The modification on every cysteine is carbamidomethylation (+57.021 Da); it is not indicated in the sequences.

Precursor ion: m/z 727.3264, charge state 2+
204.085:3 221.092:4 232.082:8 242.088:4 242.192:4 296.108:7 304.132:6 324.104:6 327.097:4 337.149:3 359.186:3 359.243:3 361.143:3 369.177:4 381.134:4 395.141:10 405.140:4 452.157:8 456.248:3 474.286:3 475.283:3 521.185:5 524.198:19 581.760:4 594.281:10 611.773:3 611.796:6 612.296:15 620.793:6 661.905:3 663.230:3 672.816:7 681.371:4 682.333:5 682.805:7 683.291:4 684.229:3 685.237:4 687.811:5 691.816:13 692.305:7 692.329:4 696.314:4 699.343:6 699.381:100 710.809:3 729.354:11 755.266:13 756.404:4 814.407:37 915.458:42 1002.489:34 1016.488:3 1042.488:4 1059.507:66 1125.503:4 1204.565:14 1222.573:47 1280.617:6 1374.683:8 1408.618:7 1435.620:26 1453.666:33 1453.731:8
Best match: ACYGSTDPENIAR
Assignment confidence: secure
Chemical formula: C59H92N18O23S; Calculated mass: 1452.6303 Da; Precursor error: +5.4 ppm; Intensity explained: 61%; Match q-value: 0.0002; Order not fixed by the main ion series: P8-N10, I11-R13
Peak assignments: 699.381 y6+ | 1059.507 y10+ | 1222.573 y11+ | 915.458 y8+ | 814.407 y7+ | 1002.489 y9+ | 1204.565 y11-H2O+ | 755.266 b7+ | 691.816 y12++ | 395.141 b3+ | 452.157 b4+ | 682.805 y12-H2O++ | 296.108 internal CY-CO | 324.104 internal CY | 611.796 y11++ | 521.185 b5-H2O+ | 1042.488 y10-NH3+ | 681.371 y6-H2O+ | 683.291 y12-NH3++ | 221.092 internal YG | 456.248 y4-NH3+ | 359.243 y3+

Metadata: The digest was prepared with trypsin. Instrument = timsTOF Pro.